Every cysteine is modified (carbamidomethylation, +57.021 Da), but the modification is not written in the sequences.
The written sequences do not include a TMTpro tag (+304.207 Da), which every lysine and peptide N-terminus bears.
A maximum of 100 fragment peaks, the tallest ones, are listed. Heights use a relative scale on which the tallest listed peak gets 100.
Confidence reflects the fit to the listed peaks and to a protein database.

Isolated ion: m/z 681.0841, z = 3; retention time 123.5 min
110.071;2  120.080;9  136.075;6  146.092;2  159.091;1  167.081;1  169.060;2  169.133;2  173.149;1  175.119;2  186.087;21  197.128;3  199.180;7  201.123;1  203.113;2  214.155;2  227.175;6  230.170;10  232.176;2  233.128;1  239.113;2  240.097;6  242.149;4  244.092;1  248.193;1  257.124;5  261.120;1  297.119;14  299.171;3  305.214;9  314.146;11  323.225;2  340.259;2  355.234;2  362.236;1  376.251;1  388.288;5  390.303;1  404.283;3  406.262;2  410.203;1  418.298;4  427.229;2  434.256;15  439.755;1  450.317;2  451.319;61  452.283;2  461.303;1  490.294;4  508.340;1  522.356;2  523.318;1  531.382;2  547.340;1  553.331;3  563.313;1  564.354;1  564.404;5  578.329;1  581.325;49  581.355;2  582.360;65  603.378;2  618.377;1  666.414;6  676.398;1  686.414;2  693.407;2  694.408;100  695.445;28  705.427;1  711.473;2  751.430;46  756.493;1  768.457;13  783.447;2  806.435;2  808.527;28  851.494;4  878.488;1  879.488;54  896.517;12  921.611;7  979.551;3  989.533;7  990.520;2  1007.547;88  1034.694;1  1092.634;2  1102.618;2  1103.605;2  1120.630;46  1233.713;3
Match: EFIGQQLILIMK
Reliability: 99%
Next best: none close
PTMs: only the fixed ones; Theoretical neutral mass: 2040.2303 Da; Intensity explained: 82%; Backbone bonds with an ion: 11 of 11; Source protein: Non-SMC condensin I complex, subunit G (Ncapg, E9PWG6); Position in protein: 399-410; Protein's organism: Mus musculus; Order not shown by the fragments: none
Ions assigned: F immonium = 120.080; int(GQ) = 186.087; int(LI-CO) = 199.180; int(QL-CO) = 214.155; int(LI) = 227.175; int(QL) = 242.149; int(QQ) = 257.124; int(IGQ) = 299.171; cleaved tag = 305.214; int(GQQ) = 314.146; int(LIL) = 340.259; int(QLI) = 355.234; a1 = 406.262; int(IGQQ) = 427.229; b1 = 434.256; y1 = 451.319; a2 = 553.331; b2-H2O = 563.313; b2 = 581.325; y2 = 582.360; a3 = 666.414; b3-H2O = 676.398; b3 = 694.408; y3 = 695.445; b4 = 751.430; y4 = 808.527; a5 = 851.494; b5 = 879.488; y5 = 921.611; a6 = 979.551; b6-H2O = 989.533; b6-NH3 = 990.520; b6 = 1007.547; y6 = 1034.694; a7 = 1092.634; b7-H2O = 1102.618; b7-NH3 = 1103.605; b7 = 1120.630; b8 = 1233.713

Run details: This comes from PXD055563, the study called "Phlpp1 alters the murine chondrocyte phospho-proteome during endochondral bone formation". This sample is of Mus musculus origin. Recorded for this sample: material: chondrocytes; extract: total protein (unenriched); fraction: 10. The digesting enzyme was trypsin. What were the spectra measured on? Orbitrap Fusion Lumos.